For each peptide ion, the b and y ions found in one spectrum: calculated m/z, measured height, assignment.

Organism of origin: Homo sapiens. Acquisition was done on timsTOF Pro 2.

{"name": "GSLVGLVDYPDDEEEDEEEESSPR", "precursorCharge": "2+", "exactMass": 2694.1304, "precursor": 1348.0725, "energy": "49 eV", "mz": [741.414,704.321,626.387,575.278,357.213], "intensity": [744,999,586,627,834], "annotation": ["b8","y6","b7","y5","b4"]}

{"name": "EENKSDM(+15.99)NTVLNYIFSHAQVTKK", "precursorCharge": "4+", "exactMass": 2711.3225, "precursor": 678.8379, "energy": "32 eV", "mz": [1045.579,898.510,824.464,811.478,774.930,718.388,674.420,603.382,579.835,533.211,475.324], "intensity": [555,226,999,426,808,639,511,377,608,773,701], "annotation": ["y9","y8","y14^2+","y7","y13^2+","y12^2+","y6","y5","y10^2+","b9^2+","y4"]}

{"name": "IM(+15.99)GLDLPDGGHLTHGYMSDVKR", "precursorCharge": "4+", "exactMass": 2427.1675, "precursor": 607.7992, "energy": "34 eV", "mz": [1193.573,1122.525,1092.526,1056.021,999.479,985.466,956.440,955.467,941.965,898.445,885.423,836.897,779.383,735.382,722.362,618.308,604.341,546.766,546.259,517.309,402.282,368.195,261.127], "intensity": [479,152,320,434,272,500,358,241,400,369,382,603,603,255,679,469,999,465,448,493,338,469,802], "annotation": ["y10","b11","y9","y19^2+","y18^2+","b10","b18^2+","y8","y17^2+","y7","y16^2+","y15^2+","y14^2+","y6","y12^2+","b12^2+","y5","y9^2+","b5","y4","y3","y6^2+","b2"]}

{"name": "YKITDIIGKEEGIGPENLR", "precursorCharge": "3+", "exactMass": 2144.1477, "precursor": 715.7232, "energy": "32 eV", "mz": [1290.694,1113.553,1032.609,984.511,927.502,872.462,870.960,855.468,847.492,820.436,798.447,762.923,734.408,730.903,706.381,685.363,674.361,649.839,645.851,628.341,621.328,621.324,506.297,405.250,399.727,343.185,292.166], "intensity": [309,301,224,356,896,364,525,257,341,466,341,620,525,885,566,999,500,768,492,408,489,521,742,481,580,650,738], "annotation": ["b11","y10","b9","y9","y17^2+","b16^2+","y16^2+","y8","b7","y15^2+","y7","y14^2+","b6","b13^2+","y13^2+","y6","b12^2+","y12^2+","b11^2+","y5","y11^2+","b5","b4","b3","y7^2+","y6^2+","b2"]}

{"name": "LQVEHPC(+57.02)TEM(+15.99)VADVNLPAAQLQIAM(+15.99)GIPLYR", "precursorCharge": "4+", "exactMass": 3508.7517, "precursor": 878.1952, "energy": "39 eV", "mz": [1241.529,1046.495,936.497,870.390,865.460,813.369,763.834,718.425,661.403,548.319], "intensity": [256,789,51,727,251,999,681,420,261,692], "annotation": ["b10","b19^2+","y8","b15^2+","y7","b14^2+","b13^2+","y6","y5","y4"]}

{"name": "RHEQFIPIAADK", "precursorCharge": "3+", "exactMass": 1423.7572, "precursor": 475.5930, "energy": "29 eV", "mz": [1021.558,811.421,698.337,634.835,614.351,551.268,517.298,423.210,404.214,333.177,307.679,294.167,276.138,262.140], "intensity": [101,209,121,328,999,495,299,159,216,268,45,201,316,168], "annotation": ["b8","b6","b5","y11^2+","y6","b4","y5","b3","y4","y3","y6^2+","b2","b4^2+","y2"]}

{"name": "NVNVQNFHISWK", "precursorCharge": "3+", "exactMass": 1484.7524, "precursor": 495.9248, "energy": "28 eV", "mz": [1059.537,931.478,817.436,670.367,636.828,579.806,533.308,420.224,328.162,214.119], "intensity": [820,119,770,572,736,999,726,671,999,154], "annotation": ["y8","y7","y6","y5","y10^2+","y9^2+","y4","y3","b3","b2"]}

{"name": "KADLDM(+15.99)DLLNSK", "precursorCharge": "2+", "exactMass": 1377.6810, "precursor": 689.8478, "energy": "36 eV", "mz": [1250.593,1179.556,1064.529,1031.508,951.445,918.424,836.418,805.340,690.313,689.383,574.356,543.277,428.250,348.188,315.166], "intensity": [986,700,597,830,564,934,623,818,629,500,551,597,564,571,999], "annotation": ["y11","y10","y9","b9","y8","b8","y7","b7","b6","y6","y5","b5","b4","y3","b3"]}